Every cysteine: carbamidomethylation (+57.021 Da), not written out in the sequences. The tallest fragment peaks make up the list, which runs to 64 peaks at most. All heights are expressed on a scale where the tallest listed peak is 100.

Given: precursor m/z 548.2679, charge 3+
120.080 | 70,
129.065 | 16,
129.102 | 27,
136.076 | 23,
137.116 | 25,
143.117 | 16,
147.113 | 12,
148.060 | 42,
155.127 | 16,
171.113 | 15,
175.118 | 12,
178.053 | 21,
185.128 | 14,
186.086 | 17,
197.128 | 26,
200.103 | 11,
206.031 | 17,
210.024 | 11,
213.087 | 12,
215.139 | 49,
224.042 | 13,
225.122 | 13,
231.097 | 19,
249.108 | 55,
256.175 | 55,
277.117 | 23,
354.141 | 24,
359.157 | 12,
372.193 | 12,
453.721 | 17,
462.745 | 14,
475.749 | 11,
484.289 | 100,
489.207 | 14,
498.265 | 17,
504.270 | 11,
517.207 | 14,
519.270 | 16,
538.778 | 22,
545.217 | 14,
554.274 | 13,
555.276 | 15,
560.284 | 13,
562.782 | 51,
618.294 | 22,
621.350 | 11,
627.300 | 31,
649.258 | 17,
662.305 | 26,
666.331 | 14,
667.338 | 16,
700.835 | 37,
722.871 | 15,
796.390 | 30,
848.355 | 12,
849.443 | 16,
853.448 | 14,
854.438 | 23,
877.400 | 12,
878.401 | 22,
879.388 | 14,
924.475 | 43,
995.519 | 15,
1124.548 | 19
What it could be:
* ELFESSTNNNK(+8)DTK(+8) 99%
PTMs: a heavy SILAC label on K11 and a heavy SILAC label on K14; Formula: C55[13C]12H107N15[15N]4O28; Mass error: +0.1 ppm; Matched intensity: 33%; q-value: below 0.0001; Protein's organism: Homo sapiens
Interpreted peaks: 120.08 imm(F); 256.18 y2; 562.78 y10(2+); 215.14 a2; 700.84 y12(2+); 627.30 y11(2+); 137.12 y1-H2O; 618.29 y11-H2O(2+); 1124.55 y10; 519.27 y9(2+); 155.13 y1; 849.44 y7; 225.12 b2-H2O; 554.27 y10-NH3(2+); 372.19 b3-H2O; 475.75 y8(2+); 621.35 y5

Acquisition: The sample was obtained from Homo sapiens. Conditions of this sample: strain: PC-3; material: cells; extract: streptavidin pull-down of APEX-biotinylated proteins; silac mix: light empty-vector APEX control and heavy APEX-G3BP1. enzyme=trypsin. Data were collected with HCD fragmentation on Orbitrap Fusion Lumos.